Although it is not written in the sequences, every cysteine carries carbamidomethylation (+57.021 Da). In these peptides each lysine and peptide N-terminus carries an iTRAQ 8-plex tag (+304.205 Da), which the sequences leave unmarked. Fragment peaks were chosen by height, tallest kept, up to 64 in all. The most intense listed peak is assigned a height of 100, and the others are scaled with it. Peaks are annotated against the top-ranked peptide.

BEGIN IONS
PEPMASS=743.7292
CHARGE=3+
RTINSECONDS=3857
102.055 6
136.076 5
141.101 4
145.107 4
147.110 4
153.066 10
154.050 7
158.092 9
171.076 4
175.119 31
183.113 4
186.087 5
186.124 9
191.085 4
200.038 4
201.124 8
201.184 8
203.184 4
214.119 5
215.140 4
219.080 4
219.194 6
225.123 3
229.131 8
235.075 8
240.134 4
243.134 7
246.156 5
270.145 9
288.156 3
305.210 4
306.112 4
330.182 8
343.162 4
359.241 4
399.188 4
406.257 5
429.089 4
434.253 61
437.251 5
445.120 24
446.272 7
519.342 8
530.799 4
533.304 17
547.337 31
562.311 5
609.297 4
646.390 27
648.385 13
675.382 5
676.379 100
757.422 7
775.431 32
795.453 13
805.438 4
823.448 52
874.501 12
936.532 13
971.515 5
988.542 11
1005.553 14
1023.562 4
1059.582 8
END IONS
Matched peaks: 175.12 [y1], 246.16 [y2], 359.24 [y3], 446.27 [y4], 533.30 [y5], 646.39 [y6], 775.43 [y7], 874.50 [y8], 988.54 [y9], 1059.58 [y10], 434.25 [b1], 547.34 [b2], 676.38 [b3], 823.45 [b4], 936.53 [b5], 1023.56 [b6], 158.09 [y1-NH3], 229.13 [y2-NH3], 757.42 [y7-H2O], 971.52 [y9-NH3], 805.44 [b4-H2O], 1005.55 [b6-H2O], 406.26 [a1], 519.34 [a2], 648.39 [a3], 795.45 [a4], 183.11 [internal-LS-H2O], 186.09 [internal-AN], 186.12 [internal-NV-CO], 191.09 [internal-M[Oxidation]A-CO], 201.12 [internal-LS], 214.12 [internal-NV], 215.14 [internal-LE-CO], 219.08 [internal-M[Oxidation]A], 225.12 [internal-LE-H2O], 235.08 [internal-SM[Oxidation]], 243.13 [internal-LE], 270.15 [internal-LSS-H2O], 288.16 [internal-LSS], 306.11 [internal-SM[Oxidation]A], 343.16 [internal-NVE], 102.06 [immonium E], 305.21 [intact tag]
What it could be:
  ELEFLSM[Oxidation]ANVELSSLAR | 99%
Chemical formula: C90[13C]7H161N24[15N]O32S; Precursor mass error: -0.3 ppm; Matched intensity: 82%; Source protein: Acidic leucine-rich nuclear phosphoprotein 32 family member E (Anp32e, Q5XIE0); Position in protein: 43-59; Observed mass: 2228.166 Da; Stretches of unproven order: none

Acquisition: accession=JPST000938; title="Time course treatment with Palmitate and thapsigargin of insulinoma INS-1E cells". Source species: Rattus rattus. Experimental condition: material: INS-1E insulinoma cells; strain: INS-1E. Digestion: trypsin. MS2 spectra: HCD, acquired on LTQ Orbitrap Velos.